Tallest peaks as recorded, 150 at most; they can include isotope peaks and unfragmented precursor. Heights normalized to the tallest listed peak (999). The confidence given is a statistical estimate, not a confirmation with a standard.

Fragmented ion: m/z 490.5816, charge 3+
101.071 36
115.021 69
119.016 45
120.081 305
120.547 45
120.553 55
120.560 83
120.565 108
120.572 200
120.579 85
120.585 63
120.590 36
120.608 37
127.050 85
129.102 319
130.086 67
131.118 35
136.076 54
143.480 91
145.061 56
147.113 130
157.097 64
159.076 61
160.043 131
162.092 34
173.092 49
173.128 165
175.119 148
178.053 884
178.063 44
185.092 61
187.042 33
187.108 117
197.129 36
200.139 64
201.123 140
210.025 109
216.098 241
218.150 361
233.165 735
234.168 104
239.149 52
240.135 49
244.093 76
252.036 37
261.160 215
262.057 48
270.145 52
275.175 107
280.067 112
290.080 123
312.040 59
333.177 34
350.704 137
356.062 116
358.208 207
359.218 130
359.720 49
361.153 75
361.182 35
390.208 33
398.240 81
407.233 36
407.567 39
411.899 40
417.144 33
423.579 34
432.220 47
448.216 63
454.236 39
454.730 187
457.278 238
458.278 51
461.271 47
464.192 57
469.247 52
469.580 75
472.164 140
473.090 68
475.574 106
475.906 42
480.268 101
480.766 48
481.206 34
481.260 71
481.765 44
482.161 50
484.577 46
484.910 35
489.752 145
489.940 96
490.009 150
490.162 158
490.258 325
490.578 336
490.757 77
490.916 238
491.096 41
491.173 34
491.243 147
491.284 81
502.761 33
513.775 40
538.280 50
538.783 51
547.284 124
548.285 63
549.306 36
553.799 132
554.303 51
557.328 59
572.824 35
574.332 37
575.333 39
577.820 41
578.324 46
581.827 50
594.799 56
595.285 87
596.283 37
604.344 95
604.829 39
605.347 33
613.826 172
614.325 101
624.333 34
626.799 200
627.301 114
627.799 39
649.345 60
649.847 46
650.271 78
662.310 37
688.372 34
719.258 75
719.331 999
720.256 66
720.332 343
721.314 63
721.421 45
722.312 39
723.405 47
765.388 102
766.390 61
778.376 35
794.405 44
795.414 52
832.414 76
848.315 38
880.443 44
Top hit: D[+57.0215]AEKTM[+15.9949]FLKDAK
Est. probability: 0.55
Alternative assignments: [+57.0215]-DAEKTM[+15.9949]FLKDAK 0.30
Same sequence; the site is what is uncertain.
Protein match: Mitotic chromosome and X-chromosome-associated protein mix-1 (mix-1, Q09591)
Residues: 181-192
Species: Caenorhabditis elegans
Precursor neutral mass: 1468.723 Da
Assignments for the leading candidate:
* 120.081 = immonium F
* 129.102 = y1-18
* 130.086 = y1-17
* 145.061 = a1
* 147.113 = y1
* 200.139 = y2-18
* 201.123 = y2-17
* 216.098 = a2
* 218.150 = y2
* 244.093 = b2
* 333.177 = y3
* 461.271 = y4
* 469.247 = parent-64^3+
* 469.580 = parent-64^3+ isotope
* 484.577 = parent-18^3+
* 484.910 = parent-18^3+ isotope
* 490.578 = parent^3+
* 490.916 = parent^3+ isotope
* 549.306 = y9^2+
* 557.328 = y5-17
* 581.827 = y10-64^2+
* 613.826 = y10^2+
* 614.325 = y10^2+ isotope
* 626.799 = b10^2+
* 627.301 = b10^2+ isotope
* 627.799 = b10^2+ 2nd isotope
* 649.345 = y11^2+
* 649.847 = y11^2+ isotope
* 662.310 = b11^2+
* 721.421 = y6

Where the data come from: The sample was obtained from Caenorhabditis elegans. Conditions of this sample: treatment: BS3 cross-linking; dose: 0.5 mM BS3; extract: in-gel trypsin digest of cross-linked bands. Proteins were proteolysed with trypsin. The instrument in this experiment was Orbitrap Ascend.